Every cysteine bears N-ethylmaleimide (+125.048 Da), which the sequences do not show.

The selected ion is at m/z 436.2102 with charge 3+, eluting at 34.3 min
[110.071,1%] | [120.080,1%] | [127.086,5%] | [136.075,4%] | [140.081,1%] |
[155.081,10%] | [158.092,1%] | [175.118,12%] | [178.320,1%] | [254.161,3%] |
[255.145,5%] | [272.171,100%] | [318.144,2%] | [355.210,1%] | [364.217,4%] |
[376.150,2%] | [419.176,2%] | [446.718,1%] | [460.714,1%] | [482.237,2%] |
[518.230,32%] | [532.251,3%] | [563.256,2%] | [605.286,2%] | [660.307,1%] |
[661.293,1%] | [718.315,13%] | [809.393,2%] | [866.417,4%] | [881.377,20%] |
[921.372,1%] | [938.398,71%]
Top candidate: PGYGERPYDPR (99%)
Mods: none
Elemental formula: C58H83N17O18
Calculated mass: 1305.6102 Da
Precursor mass error: -1.1 ppm
Observed mass: 1305.609 Da
Fragment assignments: 127.086 (a2+), 136.075 (immonium Y), 155.081 (b2+), 158.092 (y1-NH3+), 175.118 (y1+), 254.161 (y2-H2O+), 255.145 (y2-NH3+), 272.171 (y2+), 318.144 (b3+), 376.150 (int. PYD), 460.714 (b8++), 518.230 (b9++), 532.251 (y4-H2O+), 605.286 (y10++), 660.307 (b6+)

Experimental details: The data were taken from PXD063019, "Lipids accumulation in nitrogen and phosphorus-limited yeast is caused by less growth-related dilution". Species listed for the study: Yarrowia lipolytica and Rhodotorula toruloides. Sample conditions: strain: IFO0880; material: cells; method: label-free data-dependent acquisition, Orbitrap Fusion Lumos. The proteins had been digested by trypsin. The peptide ions were fragmented by HCD.